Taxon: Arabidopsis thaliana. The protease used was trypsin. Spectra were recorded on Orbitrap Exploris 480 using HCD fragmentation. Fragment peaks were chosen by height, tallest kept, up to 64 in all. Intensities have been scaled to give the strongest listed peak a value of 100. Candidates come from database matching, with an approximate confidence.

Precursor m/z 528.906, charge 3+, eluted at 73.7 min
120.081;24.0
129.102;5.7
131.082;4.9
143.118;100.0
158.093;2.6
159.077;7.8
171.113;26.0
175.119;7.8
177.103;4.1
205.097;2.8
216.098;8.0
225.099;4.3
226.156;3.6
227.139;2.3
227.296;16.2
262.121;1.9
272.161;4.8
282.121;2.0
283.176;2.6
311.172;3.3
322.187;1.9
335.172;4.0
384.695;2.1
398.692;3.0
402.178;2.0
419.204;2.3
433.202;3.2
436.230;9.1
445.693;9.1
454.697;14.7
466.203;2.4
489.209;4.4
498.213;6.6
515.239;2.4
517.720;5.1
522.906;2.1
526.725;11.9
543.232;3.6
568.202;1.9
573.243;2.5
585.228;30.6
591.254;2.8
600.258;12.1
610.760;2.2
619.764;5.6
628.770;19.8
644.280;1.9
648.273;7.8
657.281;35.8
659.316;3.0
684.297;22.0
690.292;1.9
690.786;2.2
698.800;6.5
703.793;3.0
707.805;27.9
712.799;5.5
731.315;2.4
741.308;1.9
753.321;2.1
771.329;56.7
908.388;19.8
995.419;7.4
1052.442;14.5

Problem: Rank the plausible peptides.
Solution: GLTGGFGSHSVC(+45.99)GGFR - almost certain, 99%

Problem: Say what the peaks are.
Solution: 120.081: immonium F, 131.082: internal-TG-28, 143.118: a2, 158.093: y1-17, 159.077: internal-TG, 171.113: b2, 175.119: y1, 177.103: internal-GF-28, 205.097: internal-GF, 216.098: internal-TGG, 225.099: internal-SH, 262.121: internal-GGF, 272.161: b3, 282.121: internal-GSH, 311.172: b4-18, 322.187: y2, 398.692: b9-18^2, 419.204: y4-17, 436.230: y4, 445.693: y8-18^2, 454.697: y8^2, 489.209: y9-18^2, 498.213: y9^2, 517.720: y10-18^2, 522.906: prec-18^3, 526.725: y10^2, 568.202: y5-17, 585.228: y5, 591.254: y11-18^2, 600.258: y11^2, 619.764: y12-18^2, 628.770: y12^2, 648.273: y13-18^2, 657.281: y13^2, 659.316: b8-18, 684.297: y6, 698.800: y14-18^2, 707.805: y14^2, 753.321: y7-18, 771.329: y7, 908.388: y8, 995.419: y9, 1052.442: y10

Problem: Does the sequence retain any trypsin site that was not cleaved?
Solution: No missed sites.

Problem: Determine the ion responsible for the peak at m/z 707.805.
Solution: m/z 707.805, ion y14^2, the last 14 residues (TGGFGSHSVCGGFR), charge 2+.